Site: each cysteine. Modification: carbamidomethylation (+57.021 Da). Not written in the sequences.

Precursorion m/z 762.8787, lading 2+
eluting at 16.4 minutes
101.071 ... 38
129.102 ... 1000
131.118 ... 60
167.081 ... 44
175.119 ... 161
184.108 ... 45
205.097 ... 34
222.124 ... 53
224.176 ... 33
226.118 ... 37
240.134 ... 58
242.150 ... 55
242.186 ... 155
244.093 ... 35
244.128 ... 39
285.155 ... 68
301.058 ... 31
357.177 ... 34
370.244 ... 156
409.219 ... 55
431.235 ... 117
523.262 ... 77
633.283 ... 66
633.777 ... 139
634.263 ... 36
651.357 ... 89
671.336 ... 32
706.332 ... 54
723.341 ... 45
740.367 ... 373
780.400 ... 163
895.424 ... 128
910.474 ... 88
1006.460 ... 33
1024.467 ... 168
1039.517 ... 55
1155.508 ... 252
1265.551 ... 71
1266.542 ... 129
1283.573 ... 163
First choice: LKQMEDEKNSFR [confident, 99%]
Modified residues: none | Formula: C64H105N19O22S | Calculated monoisotopic mass: 1523.7402 Da | Precursor error: +1.7 ppm | Share of listed intensity explained: 48% | Backbone bonds with an ion: 10 of 11 | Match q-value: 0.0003 | From protein: Myosin-9 (Myh9, Q8VDD5) | Precursor neutral mass: 1523.743 Da
Peak annotations: 101.071 [imm Q], 175.119 [y(1)], 224.176 [b(2)-H2O], 242.186 [b(2)], 370.244 [b(3)], 409.219 [y(3)], 523.262 [y(4)], 633.283 [y(10)-H2O^2+], 633.777 [y(10)-NH3^2+], 651.357 [y(5)], 706.332 [y(11)^2+], 780.400 [y(6)], 895.424 [y(7)], 1006.460 [y(8)-H2O], 1024.467 [y(8)], 1155.508 [y(9)], 1265.551 [y(10)-H2O], 1266.542 [y(10)-NH3], 1283.573 [y(10)]

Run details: The material is from Mus musculus. Proteolytic enzyme: trypsin. Mass spectrometer Q Exactive HF, fragmentation HCD.